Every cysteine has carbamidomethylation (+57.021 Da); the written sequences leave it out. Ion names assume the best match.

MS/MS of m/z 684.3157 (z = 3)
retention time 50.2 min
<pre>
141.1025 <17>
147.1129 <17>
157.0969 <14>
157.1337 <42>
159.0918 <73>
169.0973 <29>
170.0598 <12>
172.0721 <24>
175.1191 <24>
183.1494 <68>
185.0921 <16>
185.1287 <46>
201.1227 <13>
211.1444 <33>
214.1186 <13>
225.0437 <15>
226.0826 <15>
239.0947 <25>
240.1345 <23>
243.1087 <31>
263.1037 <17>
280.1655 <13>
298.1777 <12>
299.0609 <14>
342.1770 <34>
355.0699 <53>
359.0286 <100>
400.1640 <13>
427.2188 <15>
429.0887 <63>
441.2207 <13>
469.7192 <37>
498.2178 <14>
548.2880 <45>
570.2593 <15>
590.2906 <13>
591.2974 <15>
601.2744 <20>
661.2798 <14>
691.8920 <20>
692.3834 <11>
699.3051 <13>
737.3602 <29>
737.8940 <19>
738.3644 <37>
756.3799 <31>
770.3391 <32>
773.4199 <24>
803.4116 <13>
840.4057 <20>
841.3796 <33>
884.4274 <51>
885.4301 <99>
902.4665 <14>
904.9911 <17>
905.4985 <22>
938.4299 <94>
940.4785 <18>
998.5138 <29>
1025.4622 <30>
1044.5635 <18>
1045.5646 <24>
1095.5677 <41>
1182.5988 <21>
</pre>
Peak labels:
| m/z | ion |
|---|---|
| 938.4299 | y8 |
| 159.0918 | imm(W) |
| 469.7192 | y8 2+ |
| 342.1770 | b3 |
| 841.3796 | y7 |
| 770.3391 | y6 |
| 1025.4622 | y9 |
| 240.1345 | int. PAA |
| 601.2744 | b5 |
| 840.4057 | b8 |
| 147.1129 | y1 |
| 570.2593 | y4 |
| 498.2178 | int. PAAEE |
| 661.2798 | int. PAAEEY |
| 214.1186 | b2 |
| 400.1640 | int. CPAA |
| 441.2207 | y3 |
| 699.3051 | y5 |
Suggested sequence: VNQVCPAAWSPAAEEYMK
Chance of being right: 99%
Mods: only the fixed ones
Formula: C90H135N23O28S2
Precursor error: -1.7 ppm
Share of listed intensity explained: 28%
Bond coverage: 12 of 17
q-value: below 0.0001
Taxon: Frankia alni
Precursor neutral mass: 2049.925 Da

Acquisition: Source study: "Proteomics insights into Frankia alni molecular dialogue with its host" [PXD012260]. The origin of the sample is Frankia alni ACN14a. Conditions of this sample: strain: ACN14a. Cleaved with trypsin. MS/MS acquired on Q Exactive.